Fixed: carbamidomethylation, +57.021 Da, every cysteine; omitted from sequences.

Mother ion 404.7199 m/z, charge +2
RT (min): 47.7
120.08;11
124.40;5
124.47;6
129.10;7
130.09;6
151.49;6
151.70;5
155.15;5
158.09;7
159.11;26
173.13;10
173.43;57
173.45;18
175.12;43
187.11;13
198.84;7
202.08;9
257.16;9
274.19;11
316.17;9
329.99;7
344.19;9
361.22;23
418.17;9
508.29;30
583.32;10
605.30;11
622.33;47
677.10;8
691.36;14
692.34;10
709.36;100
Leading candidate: VSNFSVR
Estimated confidence: 0.99
Molecular formula: C35H57N11O11
Mass error: +1.7 ppm
Explained intensity: 68%
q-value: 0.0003
From protein: Coiled-coil domain-containing protein 160 (Ccdc160, Q3UYG1)
Location: 47-53
Taxon: Mus musculus
Marked peaks: 120.08: imm F, 158.09: y1-NH3+, 159.11: a2+, 175.12: y1+, 187.11: b2+, 202.08: int. SN, 257.16: y2-NH3+, 274.19: y2+, 344.19: y3-NH3+, 361.22: y3+, 508.29: y4+, 605.30: y5-NH3+, 622.33: y5+, 691.36: y6-H2O+, 692.34: y6-NH3+, 709.36: y6+

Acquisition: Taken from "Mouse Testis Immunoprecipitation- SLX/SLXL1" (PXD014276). Sampled organism(s): Mus musculus. Testis lysate IP with SLX/SLXL1 antibody on protein A Dynabeads, on-bead trypsin digestion, C18 desalting, nano LC (C18 50 cm, 180 min gradient), Orbitrap Fusion, data-dependent CID. Conditions of this sample: material: testis lysate; treatment: SLX/SLXL1 antibody immunoprecipitation. Digestion of the proteins employed trypsin. Acquired with HCD fragmentation.